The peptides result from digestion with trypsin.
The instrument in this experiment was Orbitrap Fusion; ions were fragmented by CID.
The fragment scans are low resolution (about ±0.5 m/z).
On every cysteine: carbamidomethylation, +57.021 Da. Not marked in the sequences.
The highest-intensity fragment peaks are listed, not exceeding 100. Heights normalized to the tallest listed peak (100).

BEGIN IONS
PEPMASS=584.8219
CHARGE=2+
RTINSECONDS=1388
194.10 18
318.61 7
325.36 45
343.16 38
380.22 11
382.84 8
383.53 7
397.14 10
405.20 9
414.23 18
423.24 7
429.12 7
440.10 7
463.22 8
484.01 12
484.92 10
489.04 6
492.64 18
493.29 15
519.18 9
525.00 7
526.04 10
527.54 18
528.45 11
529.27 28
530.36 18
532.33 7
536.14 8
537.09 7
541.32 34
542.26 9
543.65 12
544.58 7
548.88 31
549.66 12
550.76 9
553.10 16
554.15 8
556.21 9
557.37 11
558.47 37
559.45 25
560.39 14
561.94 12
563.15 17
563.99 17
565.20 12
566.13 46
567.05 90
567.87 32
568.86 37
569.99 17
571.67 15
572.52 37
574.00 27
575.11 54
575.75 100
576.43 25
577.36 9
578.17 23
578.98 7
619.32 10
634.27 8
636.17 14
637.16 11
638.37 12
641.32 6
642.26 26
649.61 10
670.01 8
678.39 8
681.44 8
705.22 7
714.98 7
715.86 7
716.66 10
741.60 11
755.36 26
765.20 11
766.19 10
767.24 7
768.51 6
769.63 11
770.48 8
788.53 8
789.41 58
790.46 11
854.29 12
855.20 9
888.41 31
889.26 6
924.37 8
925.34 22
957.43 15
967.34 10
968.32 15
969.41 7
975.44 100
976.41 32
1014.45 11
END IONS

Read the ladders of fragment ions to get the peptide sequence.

The uncharged mass of the precursor at m/z 584.8219 (2+) is 1167.629 Da.

The y ladder begins at 19.018 (water plus a proton) and is read from the C-terminus:
y? 414.23: +395.21 = residues not identified by this step
y? 529.27: +115.04 = D
y? 642.26: +112.99 = L/I
y? 789.41: +147.15 = F
y? 888.41: +99.00 = V
y? 975.44: +87.03 = S
MH+ minus the last y ion: 193.20 = residues not identified by this step

b series from the N-terminal end, starting value H+ (1.007):
b? 194.10: +193.09 = residues not identified by this step
b? 380.22: +186.12 = a gap that may be W, or A + D, or E + G, or S + V (this step gives no order)
b? 755.36: +375.14 = residues not identified by this step
b? 1014.45: +259.09 = a gap that may be C(+57.02) + V, or K/Q + M (this step gives no order)
Going from the last b ion to the whole peptide (MH+ minus water): 136.18 = residues not identified by this step

That gives (193.09 Da)SVFLD(259.09 Da)(136.18 Da); these steps do not settle the rest. Each L may be isoleucine.

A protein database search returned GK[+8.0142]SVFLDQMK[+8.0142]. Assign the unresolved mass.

193.09: GK[+8.0142], 193.131 by calculation
259.09: QM, 259.099 by calculation
136.18: K[+8.0142], 136.109 by calculation
Whole peptide: calculated 1167.629 Da, measured 1167.629.

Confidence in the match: confident, 99%
Ions assigned:
m/z 194.10: b2
m/z 380.22: b4
m/z 397.14: y3-NH3
m/z 414.23: y3
m/z 529.27: y4
m/z 556.21: y9²⁺
m/z 575.75: p-H2O²⁺
m/z 642.26: y5
m/z 755.36: b7
m/z 789.41: y6
m/z 790.46: y6 13C
m/z 888.41: y7
m/z 889.26: y7 13C
m/z 957.43: y8-H2O
m/z 975.44: y8
m/z 976.41: y8 13C
m/z 1014.45: b9